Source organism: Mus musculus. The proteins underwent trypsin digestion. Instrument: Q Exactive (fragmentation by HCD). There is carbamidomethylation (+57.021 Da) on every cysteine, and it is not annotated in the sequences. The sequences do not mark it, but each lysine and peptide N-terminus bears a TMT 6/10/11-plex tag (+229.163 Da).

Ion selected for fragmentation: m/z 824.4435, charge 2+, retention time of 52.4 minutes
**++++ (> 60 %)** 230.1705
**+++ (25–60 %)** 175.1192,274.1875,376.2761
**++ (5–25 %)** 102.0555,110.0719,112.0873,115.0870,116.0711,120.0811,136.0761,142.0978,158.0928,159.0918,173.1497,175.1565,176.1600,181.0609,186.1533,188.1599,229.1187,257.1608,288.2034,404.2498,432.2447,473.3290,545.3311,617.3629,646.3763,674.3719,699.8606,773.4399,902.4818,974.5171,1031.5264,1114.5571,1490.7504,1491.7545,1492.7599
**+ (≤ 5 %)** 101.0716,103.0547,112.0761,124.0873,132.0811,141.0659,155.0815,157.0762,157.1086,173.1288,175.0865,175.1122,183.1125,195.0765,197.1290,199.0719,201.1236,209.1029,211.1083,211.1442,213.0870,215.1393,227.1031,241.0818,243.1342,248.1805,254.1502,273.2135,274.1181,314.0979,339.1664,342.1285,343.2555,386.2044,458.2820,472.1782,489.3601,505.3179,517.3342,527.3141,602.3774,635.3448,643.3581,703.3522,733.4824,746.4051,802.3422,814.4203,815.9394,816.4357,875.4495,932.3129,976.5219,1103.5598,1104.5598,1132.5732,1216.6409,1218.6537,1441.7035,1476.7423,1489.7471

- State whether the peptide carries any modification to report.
  Yes, the peptide is modified: oxidation on W1.

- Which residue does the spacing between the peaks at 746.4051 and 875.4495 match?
  Spacing 129.0444 -> glutamate (E), residue mass 129.0426.

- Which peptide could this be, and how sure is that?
  W(+15.99)LEVEETIEVR
Posterior probability: 0.90
Alternative assignments: none

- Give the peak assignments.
  102.06 (imm E), 112.09 (imm R-NH3), 157.11 (y1-H2O), 158.09 (y1-NH3), 159.09 (imm W), 175.12 (y1), 230.17 (intact tag), 257.16 (y2-NH3), 274.19 (y2), 386.20 (y3-NH3), 404.25 (a1), 432.24 (b1), 517.33 (a2), 527.31 (b2-H2O), 545.33 (b2), 617.36 (y5), 646.38 (a3), 674.37 (b3), 746.41 (y6), 773.44 (b4), 875.45 (y7), 902.48 (b5), 974.52 (y8), 1031.53 (b6), 1103.56 (y9), 1114.56 (b7-H2O), 1132.57 (b7), 1216.64 (y10)

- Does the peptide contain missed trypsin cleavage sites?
  There are none.

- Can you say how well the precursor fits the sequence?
  Using the theoretical m/z of 824.4432, one obtains an error of +0.4 ppm.

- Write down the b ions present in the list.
  b1, b2, b3, b4, b5, b6 and b7.

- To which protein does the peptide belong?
  Isoform 3 of Obscurin (Obscn, A2AAJ9-3), residues 439 to 449 (shared; other genes: 2).